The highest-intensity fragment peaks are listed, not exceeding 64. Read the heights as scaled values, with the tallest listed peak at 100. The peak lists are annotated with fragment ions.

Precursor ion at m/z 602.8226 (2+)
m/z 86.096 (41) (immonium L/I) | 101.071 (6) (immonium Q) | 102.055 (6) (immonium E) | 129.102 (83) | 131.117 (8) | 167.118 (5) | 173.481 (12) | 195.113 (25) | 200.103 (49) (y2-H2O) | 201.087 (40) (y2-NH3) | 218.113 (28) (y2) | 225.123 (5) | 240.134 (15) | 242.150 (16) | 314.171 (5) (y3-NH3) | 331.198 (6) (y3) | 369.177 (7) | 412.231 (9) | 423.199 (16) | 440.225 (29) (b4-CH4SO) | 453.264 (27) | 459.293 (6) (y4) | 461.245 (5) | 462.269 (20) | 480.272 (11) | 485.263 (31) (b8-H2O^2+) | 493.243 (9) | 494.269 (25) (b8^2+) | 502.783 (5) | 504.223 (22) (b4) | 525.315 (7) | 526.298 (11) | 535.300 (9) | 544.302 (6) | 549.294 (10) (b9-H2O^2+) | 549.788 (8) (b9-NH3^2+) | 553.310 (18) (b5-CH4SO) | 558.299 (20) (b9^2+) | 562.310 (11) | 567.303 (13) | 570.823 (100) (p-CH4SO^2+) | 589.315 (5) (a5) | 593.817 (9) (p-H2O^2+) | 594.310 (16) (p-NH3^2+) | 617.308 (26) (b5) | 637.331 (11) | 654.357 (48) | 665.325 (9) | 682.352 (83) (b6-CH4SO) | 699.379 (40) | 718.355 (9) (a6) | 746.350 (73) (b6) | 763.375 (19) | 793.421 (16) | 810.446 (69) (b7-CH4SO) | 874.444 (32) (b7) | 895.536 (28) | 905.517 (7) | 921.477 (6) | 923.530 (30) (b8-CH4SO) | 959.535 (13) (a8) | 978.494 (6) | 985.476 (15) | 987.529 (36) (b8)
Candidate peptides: {"RM(ox)AELEKLQA": 0.99}
Mods: oxidation on M2; Error: +2.1 ppm; Matched intensity: 61%; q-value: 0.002; From protein: E3 ubiquitin-protein ligase BRE1B (RNF40, O75150); Residues: 349-358; Protein's organism: Homo sapiens; Order taken from the database: R1-E4

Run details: Taxon: Homo sapiens. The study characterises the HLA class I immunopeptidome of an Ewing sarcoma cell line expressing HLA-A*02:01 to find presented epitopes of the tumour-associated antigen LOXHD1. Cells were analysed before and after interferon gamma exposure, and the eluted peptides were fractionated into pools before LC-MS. Sample details: run type: fraction series; strain: SK-N-MC expressing HLA-A*02:01; material: cells; health: Ewing sarcoma; treatment: interferon gamma; dose: 100 IU/mL; time: 24 h; extract: HLA class I peptides (bb7.2 immunoprecipitation); fraction: 7. Peptides analyzed as is, no protease digest. Instrument used: Orbitrap Fusion. Fragmentation used: HCD.